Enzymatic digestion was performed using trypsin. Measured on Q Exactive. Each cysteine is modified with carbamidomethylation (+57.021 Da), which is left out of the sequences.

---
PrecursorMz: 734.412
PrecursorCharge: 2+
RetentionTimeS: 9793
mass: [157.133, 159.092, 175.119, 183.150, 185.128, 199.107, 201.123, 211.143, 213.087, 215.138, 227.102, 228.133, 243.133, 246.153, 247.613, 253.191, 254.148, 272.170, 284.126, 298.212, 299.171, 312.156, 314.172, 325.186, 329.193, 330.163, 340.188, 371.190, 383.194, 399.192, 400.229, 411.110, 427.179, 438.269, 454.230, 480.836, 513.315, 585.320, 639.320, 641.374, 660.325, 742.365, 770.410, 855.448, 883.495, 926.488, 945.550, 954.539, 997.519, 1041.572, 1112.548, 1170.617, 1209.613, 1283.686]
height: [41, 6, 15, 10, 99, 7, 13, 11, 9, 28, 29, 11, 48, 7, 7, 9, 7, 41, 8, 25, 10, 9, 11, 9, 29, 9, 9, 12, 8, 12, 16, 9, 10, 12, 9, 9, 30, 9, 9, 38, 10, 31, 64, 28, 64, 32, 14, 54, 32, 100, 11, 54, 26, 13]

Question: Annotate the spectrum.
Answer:
y2 +RP	272.170
y3 +Q	400.229
y4 +L	513.315
y5 +Q	641.374
y6 +E	770.410
y7 +L	883.495
y8 +A	954.539
y9 +S	1041.572
y10 +E	1170.617
y11 +L	1283.686
b2 +LA	185.128
b3 +L	298.212
b6 +ESA	585.320
a2	157.133
internal-LE-CO	215.138
internal-LE	243.133
internal-LES-H2O	312.156
internal-ALE	314.172
internal-LES	330.163
internal-LEQ	371.190

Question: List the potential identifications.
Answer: LALESALEQLQRP (99%)

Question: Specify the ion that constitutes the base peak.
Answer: The ion at m/z 1041.572 is y9, corresponding to the last 9 residues (SALEQLQRP), charge 1+.

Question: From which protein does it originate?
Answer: 3-dehydroquinate dehydratase 1 (aroQ1, O30557), residues 135 to 147.

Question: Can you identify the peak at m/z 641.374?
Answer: The identity of the m/z 641.374 peak is y5: the last 5 residues (QLQRP), charge 1+.

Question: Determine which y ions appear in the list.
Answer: y2, y3, y4, y5, y6, y7, y8, y9, y10 and y11.